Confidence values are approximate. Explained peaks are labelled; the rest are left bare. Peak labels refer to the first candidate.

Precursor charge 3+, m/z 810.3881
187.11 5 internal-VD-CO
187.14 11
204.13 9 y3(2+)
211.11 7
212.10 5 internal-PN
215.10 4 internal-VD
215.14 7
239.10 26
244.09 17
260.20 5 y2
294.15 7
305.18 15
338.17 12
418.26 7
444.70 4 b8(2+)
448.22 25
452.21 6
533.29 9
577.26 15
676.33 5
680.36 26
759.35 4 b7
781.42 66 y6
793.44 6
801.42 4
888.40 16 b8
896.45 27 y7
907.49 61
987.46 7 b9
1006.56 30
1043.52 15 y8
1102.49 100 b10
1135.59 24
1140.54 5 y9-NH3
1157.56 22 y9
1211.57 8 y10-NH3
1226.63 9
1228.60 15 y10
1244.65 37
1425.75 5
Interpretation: TN[Deamidated]GVKEEEVDVANFDPNYFLK (very likely, 95%)
Elemental formula: C109H161N25O38
Theoretical neutral mass: 2428.1434 Da
Precursor error: -0.4 ppm
Cleavages seen: 11 of 20
From protein: Uncharacterized protein (SAMN05444388_109109, A0A1M5S3I2)
Taxon: Flavobacterium johnsoniae
Precursor neutral mass: 2428.142 Da
Order taken from the database: T1-E7, P16-Y18, L20-K21

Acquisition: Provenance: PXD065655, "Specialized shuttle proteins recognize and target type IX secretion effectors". This sample is of Flavobacterium johnsoniae origin. Digestion: trypsin. Instrument for these spectra: Q Exactive Plus. Multiply charged fragments may be listed at their singly charged m/z, since the data were charge-deconvoluted.